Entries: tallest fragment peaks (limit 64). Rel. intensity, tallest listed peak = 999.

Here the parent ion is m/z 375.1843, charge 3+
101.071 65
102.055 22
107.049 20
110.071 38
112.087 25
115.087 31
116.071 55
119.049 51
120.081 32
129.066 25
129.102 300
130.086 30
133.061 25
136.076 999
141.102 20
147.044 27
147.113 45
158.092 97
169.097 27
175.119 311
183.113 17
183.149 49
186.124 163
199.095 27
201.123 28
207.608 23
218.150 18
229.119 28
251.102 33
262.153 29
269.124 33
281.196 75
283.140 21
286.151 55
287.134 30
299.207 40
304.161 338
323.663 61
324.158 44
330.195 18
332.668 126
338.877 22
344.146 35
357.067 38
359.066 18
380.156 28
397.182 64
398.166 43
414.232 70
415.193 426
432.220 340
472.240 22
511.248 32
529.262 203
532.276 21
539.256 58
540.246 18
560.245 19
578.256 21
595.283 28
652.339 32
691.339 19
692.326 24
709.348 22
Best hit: GKLDDYQER
Assignment confidence: 99%
Could also be: none in contention
Mods: none
Chemical formula: C47H74N14O18
Mass error: +0.5 ppm
Bonds covered: 7 of 8
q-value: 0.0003
Protein match: Caprin-1 (Caprin1, Q60865)
Position in protein: 71-79
Peak identities: {"101.071": "imm(Q)", "102.055": "imm(E)", "112.087": "imm(R-17)", "136.076": "imm(Y)", "141.102": "b3-18(2+)", "158.092": "y1-17", "169.097": "b2-17", "175.119": "y1", "186.124": "b2", "201.123": "int(LD-28)", "207.608": "y3-18(2+)", "229.119": "int(LD)", "281.196": "b3-18", "286.151": "y2-18", "287.134": "y2-17", "299.207": "b3", "304.161": "y2", "344.146": "int(LDD)", "414.232": "b4", "415.193": "y3-17", "432.220": "y3", "472.240": "int(KLDD)", "511.248": "b5-18", "529.262": "b5", "578.256": "y4-17", "595.283": "y4", "692.326": "b6"}

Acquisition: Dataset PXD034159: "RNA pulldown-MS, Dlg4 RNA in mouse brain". Source organism: Mus musculus. Conditions of this sample: material: brain lysate; extract: RNA pulldown eluate (biotin elution). Protein cleavage by trypsin. The experiment used Q Exactive HF as its mass spectrometer.